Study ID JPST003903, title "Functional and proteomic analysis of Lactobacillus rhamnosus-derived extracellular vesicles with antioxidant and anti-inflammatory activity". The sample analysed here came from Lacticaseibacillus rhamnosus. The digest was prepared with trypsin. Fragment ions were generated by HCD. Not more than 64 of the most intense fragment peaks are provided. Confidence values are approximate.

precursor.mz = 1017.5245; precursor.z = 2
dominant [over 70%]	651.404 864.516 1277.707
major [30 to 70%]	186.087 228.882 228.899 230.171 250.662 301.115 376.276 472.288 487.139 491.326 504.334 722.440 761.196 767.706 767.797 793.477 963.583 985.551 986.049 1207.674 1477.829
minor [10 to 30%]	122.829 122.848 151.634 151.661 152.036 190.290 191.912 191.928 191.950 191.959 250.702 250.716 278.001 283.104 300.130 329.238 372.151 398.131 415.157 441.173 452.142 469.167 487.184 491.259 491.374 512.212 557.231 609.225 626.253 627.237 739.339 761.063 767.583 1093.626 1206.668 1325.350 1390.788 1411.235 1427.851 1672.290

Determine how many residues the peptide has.
18 residues long.

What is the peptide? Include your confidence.
  NANDAASIANEVAAAFQK[TMT6plex], 0.99

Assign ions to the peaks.
376.276	y1
504.334	y2
651.404	y3
722.440	y4
793.477	y5
864.516	y6
963.583	y7
1206.668	y9
1277.707	y10
1390.788	y11
1477.829	y12
186.087	b2
300.130	b3
415.157	b4
557.231	b6
283.104	b3-NH3
398.131	b4-NH3
469.167	b5-NH3
626.253	b7-H2O
627.237	b7-NH3
739.339	b8-H2O
301.115	internal-AND
372.151	internal-ANDA
230.171	whole tag
1207.674	y9 isotope

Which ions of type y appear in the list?
y1, y2, y3, y4, y5, y6, y7, y9, y10, y11 and y12.

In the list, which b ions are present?
b2, b3, b4 and b6.

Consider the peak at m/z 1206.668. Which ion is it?
You are looking at y9 at m/z 1206.668, which corresponds to the last 9 residues (NEVAAAFQK), charge 1+.